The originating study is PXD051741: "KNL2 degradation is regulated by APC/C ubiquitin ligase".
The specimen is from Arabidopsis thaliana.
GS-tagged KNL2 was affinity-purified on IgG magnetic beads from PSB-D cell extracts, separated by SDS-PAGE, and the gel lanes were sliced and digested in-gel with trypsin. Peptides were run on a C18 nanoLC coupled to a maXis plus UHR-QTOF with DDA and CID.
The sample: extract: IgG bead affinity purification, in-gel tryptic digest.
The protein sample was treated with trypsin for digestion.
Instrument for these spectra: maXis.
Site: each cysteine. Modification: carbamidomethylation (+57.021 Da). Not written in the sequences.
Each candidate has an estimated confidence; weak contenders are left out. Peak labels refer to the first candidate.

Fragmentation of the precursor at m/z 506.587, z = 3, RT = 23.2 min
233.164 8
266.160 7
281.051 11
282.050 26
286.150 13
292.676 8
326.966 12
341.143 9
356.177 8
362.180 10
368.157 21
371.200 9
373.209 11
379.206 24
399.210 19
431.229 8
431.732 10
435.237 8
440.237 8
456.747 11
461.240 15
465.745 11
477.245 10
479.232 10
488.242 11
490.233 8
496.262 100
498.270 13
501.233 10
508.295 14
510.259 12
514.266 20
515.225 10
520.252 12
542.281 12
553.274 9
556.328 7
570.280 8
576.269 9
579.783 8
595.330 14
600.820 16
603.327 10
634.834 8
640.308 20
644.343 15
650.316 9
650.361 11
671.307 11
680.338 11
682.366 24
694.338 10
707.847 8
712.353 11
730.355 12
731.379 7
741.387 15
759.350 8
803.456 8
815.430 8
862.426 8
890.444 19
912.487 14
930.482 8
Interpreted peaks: [(233.16, "a2"), (286.15, "y3-NH3"), (371.20, "b6++"), (510.26, "y9++"), (553.27, "y5"), (640.31, "y6"), (741.39, "b6"), (759.35, "y7-H2O"), (890.44, "y8")]
ID: IFTHEIHSSYAGR, probability 0.90
Theoretical neutral mass: 1516.7423 Da
Cleavages seen: 5 of 12
Measured neutral mass: 1516.739 Da
Stretches of unproven order: I1-H4, S9-R13